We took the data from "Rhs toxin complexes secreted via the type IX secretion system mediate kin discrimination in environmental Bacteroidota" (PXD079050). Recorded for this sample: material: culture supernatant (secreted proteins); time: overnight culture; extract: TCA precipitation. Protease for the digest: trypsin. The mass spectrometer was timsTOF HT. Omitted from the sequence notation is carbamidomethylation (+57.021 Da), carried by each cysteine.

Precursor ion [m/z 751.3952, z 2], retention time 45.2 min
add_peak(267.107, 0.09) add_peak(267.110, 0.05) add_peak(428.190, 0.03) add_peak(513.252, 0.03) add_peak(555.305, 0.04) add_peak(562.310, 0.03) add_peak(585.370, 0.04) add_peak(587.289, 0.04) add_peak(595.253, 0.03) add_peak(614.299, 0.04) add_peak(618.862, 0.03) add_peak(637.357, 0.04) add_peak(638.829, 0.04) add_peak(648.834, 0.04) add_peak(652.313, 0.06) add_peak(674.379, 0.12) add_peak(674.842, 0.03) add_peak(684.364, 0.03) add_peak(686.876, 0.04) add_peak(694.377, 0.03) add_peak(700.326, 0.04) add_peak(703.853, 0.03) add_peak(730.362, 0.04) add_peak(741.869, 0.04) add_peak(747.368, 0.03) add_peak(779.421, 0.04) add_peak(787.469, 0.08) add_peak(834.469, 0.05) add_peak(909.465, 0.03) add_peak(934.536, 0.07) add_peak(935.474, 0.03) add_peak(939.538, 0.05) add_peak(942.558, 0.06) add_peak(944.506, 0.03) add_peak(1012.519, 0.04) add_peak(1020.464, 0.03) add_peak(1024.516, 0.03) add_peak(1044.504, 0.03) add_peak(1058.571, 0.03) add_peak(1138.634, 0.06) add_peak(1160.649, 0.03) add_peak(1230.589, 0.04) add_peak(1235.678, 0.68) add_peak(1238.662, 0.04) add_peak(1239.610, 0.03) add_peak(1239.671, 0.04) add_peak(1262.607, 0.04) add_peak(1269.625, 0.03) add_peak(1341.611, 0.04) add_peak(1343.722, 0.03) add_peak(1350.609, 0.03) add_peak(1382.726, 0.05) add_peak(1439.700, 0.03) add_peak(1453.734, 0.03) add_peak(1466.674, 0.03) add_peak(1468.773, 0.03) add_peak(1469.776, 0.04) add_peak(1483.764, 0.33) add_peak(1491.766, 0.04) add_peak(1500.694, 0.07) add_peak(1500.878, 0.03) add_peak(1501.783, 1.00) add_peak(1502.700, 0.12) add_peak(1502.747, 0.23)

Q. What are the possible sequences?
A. EHPGFFITGIVER (0.99)

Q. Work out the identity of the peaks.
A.
- p, 1501.783
- y11, 1235.678
- y6, 674.379
- b2, 267.107
- y7, 787.469
- y8, 934.536
- y10, 1138.634
- y12^2, 686.876

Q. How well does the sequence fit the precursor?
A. Calculated m/z: 751.3935; error: +2.2 ppm.

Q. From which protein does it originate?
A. Oxidoreductase (D1632_16710, A0A3M7L910), residues 25 to 37.

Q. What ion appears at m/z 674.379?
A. The ion at m/z 674.379 is y6, corresponding to the last 6 residues (TGIVER), charge 1+.

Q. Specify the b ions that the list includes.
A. b2.